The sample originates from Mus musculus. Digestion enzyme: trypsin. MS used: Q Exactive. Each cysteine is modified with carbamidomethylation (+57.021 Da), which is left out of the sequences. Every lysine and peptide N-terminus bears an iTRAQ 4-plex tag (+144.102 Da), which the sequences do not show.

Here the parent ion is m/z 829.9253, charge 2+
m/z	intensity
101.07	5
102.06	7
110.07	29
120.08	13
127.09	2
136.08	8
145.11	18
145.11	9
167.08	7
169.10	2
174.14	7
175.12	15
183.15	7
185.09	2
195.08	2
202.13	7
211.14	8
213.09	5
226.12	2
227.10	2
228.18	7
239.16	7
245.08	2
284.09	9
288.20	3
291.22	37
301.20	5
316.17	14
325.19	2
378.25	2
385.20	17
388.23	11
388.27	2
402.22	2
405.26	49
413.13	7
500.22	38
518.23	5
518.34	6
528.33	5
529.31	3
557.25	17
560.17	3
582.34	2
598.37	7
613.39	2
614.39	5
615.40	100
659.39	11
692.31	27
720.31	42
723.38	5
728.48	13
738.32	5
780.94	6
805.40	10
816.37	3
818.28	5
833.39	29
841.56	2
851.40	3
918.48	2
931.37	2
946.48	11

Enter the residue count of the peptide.
A total of 12 residues.

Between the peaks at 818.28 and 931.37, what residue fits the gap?
Measured gap 113.09 versus residue mass 113.08: a match to leucine or isoleucine (L/I).

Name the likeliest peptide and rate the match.
1) GNS(+79.97)DGYIIPINK - 99%

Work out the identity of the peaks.
136.08: imm. Y, 145.11: intact tag, 174.14: a1, 183.15: IP-28 internal, 202.13: b1, 211.14: IP internal, 291.22: y1, 316.17: b2, 325.19: PIN internal, 385.20: b3-98, 388.23: y2-17, 405.26: y2, 500.22: b4-98, 518.34: y3, 557.25: b5-98, 598.37: y4-17, 615.40: y4, 720.31: b6-98, 728.48: y5, 780.94: parent-98^2, 818.28: b6, 833.39: b7-98, 841.56: y6, 931.37: b7, 946.48: b8-98

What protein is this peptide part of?
Adhesion G protein-coupled receptor L2 (Adgrl2, Q8JZZ7), residues 1456 to 1467.